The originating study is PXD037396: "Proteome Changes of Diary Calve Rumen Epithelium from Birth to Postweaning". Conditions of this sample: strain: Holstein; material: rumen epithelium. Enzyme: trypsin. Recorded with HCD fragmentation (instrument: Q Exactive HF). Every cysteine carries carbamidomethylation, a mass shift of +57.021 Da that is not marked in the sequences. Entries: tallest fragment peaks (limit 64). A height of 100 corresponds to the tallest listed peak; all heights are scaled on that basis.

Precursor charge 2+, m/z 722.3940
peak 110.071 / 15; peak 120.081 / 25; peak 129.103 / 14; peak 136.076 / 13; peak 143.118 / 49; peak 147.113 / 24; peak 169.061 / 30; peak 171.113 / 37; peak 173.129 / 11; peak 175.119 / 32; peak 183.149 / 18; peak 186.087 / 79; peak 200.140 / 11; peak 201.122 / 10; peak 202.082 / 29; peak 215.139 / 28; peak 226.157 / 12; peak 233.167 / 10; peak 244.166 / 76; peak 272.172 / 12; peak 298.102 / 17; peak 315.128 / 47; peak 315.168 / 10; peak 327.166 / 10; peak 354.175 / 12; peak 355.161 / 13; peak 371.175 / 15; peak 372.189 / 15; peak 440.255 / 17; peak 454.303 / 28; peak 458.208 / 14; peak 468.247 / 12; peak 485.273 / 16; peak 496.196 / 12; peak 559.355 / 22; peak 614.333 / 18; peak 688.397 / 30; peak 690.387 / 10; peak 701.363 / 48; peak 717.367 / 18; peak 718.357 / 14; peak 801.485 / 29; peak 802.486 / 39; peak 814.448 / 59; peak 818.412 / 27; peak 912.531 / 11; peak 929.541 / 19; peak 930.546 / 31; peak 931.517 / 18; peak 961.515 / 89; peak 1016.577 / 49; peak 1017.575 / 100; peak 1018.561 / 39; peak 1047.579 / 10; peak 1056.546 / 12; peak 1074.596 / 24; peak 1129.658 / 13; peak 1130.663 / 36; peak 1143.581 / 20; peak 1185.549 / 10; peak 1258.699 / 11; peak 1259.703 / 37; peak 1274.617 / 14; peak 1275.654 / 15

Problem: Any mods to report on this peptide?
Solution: No reportable modification.

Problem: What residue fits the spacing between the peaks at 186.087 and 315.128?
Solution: The residue matching the gap of 129.041 is glutamate (E), residue mass 129.043.

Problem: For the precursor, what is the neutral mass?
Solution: In daltons, 1442.773, from (m/z − 1.00728) × 2.

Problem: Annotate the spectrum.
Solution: {"175.119": "y1", "559.355": "y5", "688.397": "y6", "801.485": "y7", "929.541": "y8", "1016.577": "y9", "1129.658": "y10", "1258.699": "y11", "186.087": "b2", "315.128": "b3", "169.061": "b2-NH3", "298.102": "b3-NH3"}

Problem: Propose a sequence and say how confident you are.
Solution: GQELSQLESAILR
Match probability: 0.99